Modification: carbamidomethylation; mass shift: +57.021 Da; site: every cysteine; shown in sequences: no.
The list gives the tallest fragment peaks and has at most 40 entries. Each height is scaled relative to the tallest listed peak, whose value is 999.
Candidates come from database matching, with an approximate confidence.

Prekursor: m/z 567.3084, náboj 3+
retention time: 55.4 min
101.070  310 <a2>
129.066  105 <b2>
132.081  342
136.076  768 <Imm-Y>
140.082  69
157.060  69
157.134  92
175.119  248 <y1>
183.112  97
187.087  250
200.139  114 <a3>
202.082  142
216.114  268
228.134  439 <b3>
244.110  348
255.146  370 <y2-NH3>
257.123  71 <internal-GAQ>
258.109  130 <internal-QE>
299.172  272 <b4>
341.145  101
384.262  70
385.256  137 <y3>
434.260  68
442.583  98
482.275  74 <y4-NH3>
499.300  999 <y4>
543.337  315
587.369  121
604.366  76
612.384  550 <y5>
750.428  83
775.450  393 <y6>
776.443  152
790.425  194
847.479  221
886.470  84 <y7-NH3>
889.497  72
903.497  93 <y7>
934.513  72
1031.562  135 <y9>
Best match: AGVAIQEGAQYINLPR
Certainty: high
Close rivals: nothing close
Molecular formula: C75H122N22O23 | Monoisotopic mass: 1698.9053 Da | Error: -1.1 ppm | Intensity explained: 61% | Bonds covered: 10 of 15 | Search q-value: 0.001

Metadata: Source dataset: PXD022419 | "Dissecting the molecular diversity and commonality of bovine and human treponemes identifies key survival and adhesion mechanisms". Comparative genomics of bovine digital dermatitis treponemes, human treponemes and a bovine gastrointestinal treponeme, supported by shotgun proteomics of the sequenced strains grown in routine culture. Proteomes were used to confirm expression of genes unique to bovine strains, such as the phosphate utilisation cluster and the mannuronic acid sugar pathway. Recorded for this sample: material: cell pellet. The enzyme used for digestion was trypsin. The spectra were recorded on Q Exactive.